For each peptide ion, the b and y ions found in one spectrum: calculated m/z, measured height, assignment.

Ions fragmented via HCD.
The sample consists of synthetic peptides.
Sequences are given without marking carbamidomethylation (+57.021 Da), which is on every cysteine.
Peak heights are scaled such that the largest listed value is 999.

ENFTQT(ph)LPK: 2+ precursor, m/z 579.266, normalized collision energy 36
147.113 460 y1
244.093 230 b2
244.166 999 y2
357.250 150 y3
767.370 180 y6

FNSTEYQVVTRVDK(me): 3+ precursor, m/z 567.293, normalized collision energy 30
161.128 80 y1
262.119 200 b2
276.155 20 y2
349.151 30 b3
366.224 20 y6(2+)
415.758 20 y7(2+)
479.788 80 y8(2+)
561.319 320 y9(2+)
625.841 340 y10(2+)
632.373 40 y5
676.364 280 y11(2+)
719.880 999 y12(2+)
731.441 80 y6
776.902 410 y13(2+)
830.509 80 y7
958.568 50 y8
1121.631 30 y9
1250.674 10 y10

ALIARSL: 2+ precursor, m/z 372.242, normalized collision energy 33
185.128 150 b2
219.134 30 y2
375.235 50 y3
446.272 709 y4
559.356 999 y5
672.440 50 y6

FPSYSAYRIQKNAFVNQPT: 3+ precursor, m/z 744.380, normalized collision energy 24
120.066 33 y1
217.118 999 y2
245.128 110 b2
332.160 44 b3
345.177 33 y3
459.220 22 y4
495.224 33 b4
607.304 22 b10(2+)
671.351 22 b11(2+)
705.357 33 y6
728.373 22 b12(2+)
763.891 44 b13(2+)
825.442 22 y14(2+)
837.425 44 b14(2+)
868.958 77 y15(2+)
886.960 99 b15(2+)
943.981 121 b16(2+)
950.489 44 y16(2+)
972.457 22 b8
994.005 209 y17(2+)
1008.010 516 b17(2+)
1042.532 55 y18(2+)
1085.542 22 b9
1213.600 44 b10

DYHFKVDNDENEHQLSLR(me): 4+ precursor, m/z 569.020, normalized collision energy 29
189.135 170 y1
279.098 110 b2
302.219 80 y2
315.700 40 y5(2+)
346.164 20 b5(2+)
384.230 290 y6(2+)
389.251 460 y3
395.698 110 b6(2+)
416.156 470 b3
448.751 50 y7(2+)
453.211 240 b7(2+)
502.335 919 y4
505.773 170 y8(2+)
510.233 70 b8(2+)
548.562 250 b13(3+)
563.225 130 b4
567.746 140 b9(2+)
570.294 290 y9(2+)
570.952 180 y14(3+)
591.248 300 b14(3+)
619.974 759 y15(3+)
627.807 390 y10(2+)
628.943 10 b15(3+)
630.393 759 y5
632.267 70 b10(2+)
665.661 999 y16(3+)
684.829 450 y11(2+)
689.289 90 b11(2+)
691.320 100 b5
742.342 410 y12(2+)
753.810 170 b12(2+)
767.452 160 y6
790.388 80 b6
791.876 330 y13(2+)
822.340 120 b13(2+)
855.924 130 y14(2+)
896.495 40 y7
905.415 60 b7
929.458 40 y15(2+)
1010.538 20 y8
1506.613 20 b12

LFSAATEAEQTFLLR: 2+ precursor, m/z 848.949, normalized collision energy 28
175.119 230 y1
261.160 549 b2
288.203 190 y2
348.192 320 b3
401.287 210 y3
419.229 110 b4
490.266 150 b5
548.355 200 y4
591.314 60 b6
604.320 40 y10(2+)
639.838 20 y11(2+)
649.403 250 y5
675.357 20 y12(2+)
718.873 30 y13(2+)
720.356 50 b7
777.462 340 y6
791.393 40 b8
792.407 10 y14(2+)
906.504 509 y7
920.436 20 b9
977.541 829 y8
1048.495 20 b10
1106.584 589 y9
1149.542 20 b11
1207.632 999 y10
1278.669 549 y11
1349.706 210 y12
1436.738 420 y13
1583.806 20 y14

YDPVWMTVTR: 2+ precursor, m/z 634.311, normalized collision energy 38
175.119 120 y1
276.167 30 y2
279.098 70 b2
375.235 40 y3
376.150 40 b3
476.283 180 y4
495.265 10 y8(2+)
607.323 350 y5
793.403 999 y6
892.471 220 y7
989.524 270 y8
1104.551 20 y9

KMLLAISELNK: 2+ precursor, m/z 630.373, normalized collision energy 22
147.113 200 y1
260.143 338 b2
261.156 261 y2
373.227 354 b3
374.240 200 y3
444.263 15 y8(2+)
486.311 507 b4
503.282 108 y4
557.348 384 b5
590.314 507 y5
670.432 461 b6
703.398 554 y6
757.464 61 b7
774.436 830 y7
886.507 200 b8
887.520 645 y8
999.591 246 b9
1000.604 937 y9
1113.634 138 b10
1131.644 999 y10

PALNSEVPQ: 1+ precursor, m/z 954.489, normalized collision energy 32
169.097 250 b2
244.129 480 y2
282.181 420 b3
343.198 110 y3
396.224 709 b4
483.256 140 b5
612.299 999 b6
711.367 460 b7

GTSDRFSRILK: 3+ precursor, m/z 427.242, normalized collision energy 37
147.113 240 y1
159.076 140 b2
260.197 110 y2
382.245 10 y6(2+)
454.223 300 b8(2+)
460.295 300 y7(2+)
510.765 70 b9(2+)
517.237 10 b5
517.809 130 y8(2+)
529.382 30 y4
561.325 999 y9(2+)
567.307 20 b10(2+)
611.849 90 y10(2+)
616.414 100 y5
751.337 20 b7
763.482 140 y6

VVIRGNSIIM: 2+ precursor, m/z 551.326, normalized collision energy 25
150.058 370 y1
199.144 160 b2
263.142 480 y2
363.716 80 b7(2+)
420.259 140 b8(2+)
476.801 40 b9(2+)
639.394 20 b6
726.426 230 b7
790.424 10 y7
839.510 999 b8
903.508 120 y8
952.594 290 b9

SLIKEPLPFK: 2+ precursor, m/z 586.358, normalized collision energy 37
147.113 250 y1
201.123 450 b2
294.181 240 y2
314.207 60 b3
334.703 20 b6(2+)
391.234 999 y3
429.758 80 y7(2+)
442.302 30 b4
486.300 40 y8(2+)
504.318 70 y4
571.345 190 b5
601.371 470 y5
668.398 100 b6
730.413 160 y6
781.482 190 b7
858.508 330 y7
971.592 170 y8